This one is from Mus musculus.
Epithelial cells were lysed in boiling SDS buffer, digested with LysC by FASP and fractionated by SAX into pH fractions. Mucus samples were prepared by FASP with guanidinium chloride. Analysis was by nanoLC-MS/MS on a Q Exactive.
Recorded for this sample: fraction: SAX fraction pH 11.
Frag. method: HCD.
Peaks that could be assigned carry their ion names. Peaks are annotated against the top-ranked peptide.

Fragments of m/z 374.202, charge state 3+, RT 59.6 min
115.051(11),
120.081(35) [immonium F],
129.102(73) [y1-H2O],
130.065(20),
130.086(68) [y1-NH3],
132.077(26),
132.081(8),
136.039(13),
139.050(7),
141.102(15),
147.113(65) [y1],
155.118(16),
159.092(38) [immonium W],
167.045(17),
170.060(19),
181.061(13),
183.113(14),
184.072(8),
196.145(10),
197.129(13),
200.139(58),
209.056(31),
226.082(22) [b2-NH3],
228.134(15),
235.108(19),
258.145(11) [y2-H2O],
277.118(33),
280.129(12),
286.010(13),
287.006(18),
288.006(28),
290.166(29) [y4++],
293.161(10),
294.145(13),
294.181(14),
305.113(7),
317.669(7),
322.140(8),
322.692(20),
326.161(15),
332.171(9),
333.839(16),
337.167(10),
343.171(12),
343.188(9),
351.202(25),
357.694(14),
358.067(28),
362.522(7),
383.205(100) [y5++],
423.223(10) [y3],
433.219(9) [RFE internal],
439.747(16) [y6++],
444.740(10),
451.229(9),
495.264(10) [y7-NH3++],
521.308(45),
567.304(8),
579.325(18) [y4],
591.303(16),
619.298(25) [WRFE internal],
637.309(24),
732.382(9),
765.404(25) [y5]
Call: NQLWRFEK
Estimated confidence: 0.99
Elemental formula: C52H77N15O13
Share of listed intensity explained: 41%
Bond coverage: 5 of 7
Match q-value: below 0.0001
Stretches of unproven order: N1-Q2, F6-E7